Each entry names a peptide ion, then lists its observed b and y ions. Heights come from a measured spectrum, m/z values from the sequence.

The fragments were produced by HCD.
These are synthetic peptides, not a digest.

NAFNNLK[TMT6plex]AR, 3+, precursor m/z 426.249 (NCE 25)
175.119 -> 17 (y1); 186.087 -> 12 (b2); 246.156 -> 5 (y2); 302.211 -> 4 (y3 2+); 333.156 -> 3 (b3); 358.753 -> 4 (y4 2+); 415.774 -> 7 (y5 2+); 472.796 -> 48 (y6 2+); 516.295 -> 3 (b7 2+); 546.330 -> 100 (y7 2+)
581.848 -> 23 (y8 2+)

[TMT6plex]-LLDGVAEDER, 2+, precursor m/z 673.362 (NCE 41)
175.119 -> 45 (y1); 304.162 -> 100 (y2); 343.254 -> 27 (b1); 419.188 -> 7 (y3); 456.338 -> 9 (b2); 548.231 -> 1 (y4); 571.365 -> 29 (b3); 619.268 -> 3 (y5); 628.387 -> 27 (b4); 718.337 -> 1 (y6)
727.455 -> 15 (b5); 775.358 -> 35 (y7); 798.492 -> 7 (b6); 890.385 -> 4 (y8); 927.535 -> 2 (b7); 1003.469 -> 5 (y9); 1042.562 -> 6 (b8)

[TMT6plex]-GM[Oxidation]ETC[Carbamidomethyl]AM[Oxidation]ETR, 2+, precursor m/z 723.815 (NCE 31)
175.119 -> 23 (y1); 276.167 -> 100 (y2); 287.192 -> 4 (b1); 405.209 -> 4 (y3); 434.227 -> 2 (b2); 563.270 -> 15 (b3); 664.317 -> 6 (b4); 783.312 -> 8 (y6); 824.348 -> 4 (b5); 884.360 -> 13 (y7)
895.385 -> 12 (b6); 1013.403 -> 7 (y8); 1042.421 -> 8 (b7); 1171.463 -> 27 (b8); 1272.511 -> 7 (b9)

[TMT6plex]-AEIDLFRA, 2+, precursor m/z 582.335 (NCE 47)
246.156 -> 6 (y2); 301.207 -> 17 (b1); 393.224 -> 14 (y3); 430.250 -> 36 (b2); 506.309 -> 33 (y4); 543.334 -> 14 (b3); 621.336 -> 3 (y5); 658.361 -> 100 (b4); 734.420 -> 4 (y6); 771.445 -> 9 (b5)
863.462 -> 3 (y7)

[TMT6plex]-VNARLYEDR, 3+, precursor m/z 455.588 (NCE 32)
175.119 -> 60 (y1); 290.146 -> 35 (y2); 291.630 -> 1 (y4 2+); 329.239 -> 11 (b1); 335.714 -> 22 (b4 2+); 392.256 -> 4 (b5 2+); 419.188 -> 16 (y3); 426.222 -> 1 (y6 2+); 443.282 -> 23 (b2); 461.741 -> 3 (y7 2+)
473.787 -> 12 (b6 2+); 514.319 -> 18 (b3); 518.762 -> 11 (y8 2+); 538.309 -> 50 (b7 2+); 582.252 -> 44 (y4); 595.822 -> 100 (b8 2+); 695.336 -> 40 (y5); 1036.517 -> 6 (y8)

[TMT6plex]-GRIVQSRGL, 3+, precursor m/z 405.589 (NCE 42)
132.102 -> 38 (y1); 189.123 -> 28 (y2); 222.150 -> 89 (b2 2+); 278.692 -> 9 (b3 2+); 287.192 -> 34 (b1); 328.226 -> 15 (b4 2+); 345.224 -> 13 (y3); 392.256 -> 38 (b5 2+); 432.257 -> 62 (y4); 435.772 -> 34 (b6 2+)
443.293 -> 11 (b2); 556.377 -> 2 (b3); 560.315 -> 100 (y5); 655.445 -> 4 (b4); 659.383 -> 74 (y6); 772.468 -> 19 (y7); 870.536 -> 4 (b6)

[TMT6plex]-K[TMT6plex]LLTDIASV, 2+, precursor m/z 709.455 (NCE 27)
205.118 -> 6 (y2); 276.155 -> 2 (y3); 457.826 -> 4 (b4 2+); 515.339 -> 64 (b5 2+); 571.881 -> 50 (b6 2+); 587.428 -> 2 (b1); 607.400 -> 100 (b7 2+); 650.916 -> 61 (b8 2+); 813.596 -> 2 (b3); 914.644 -> 1 (b4)
1029.671 -> 3 (b5); 1142.755 -> 2 (b6); 1213.792 -> 3 (b7)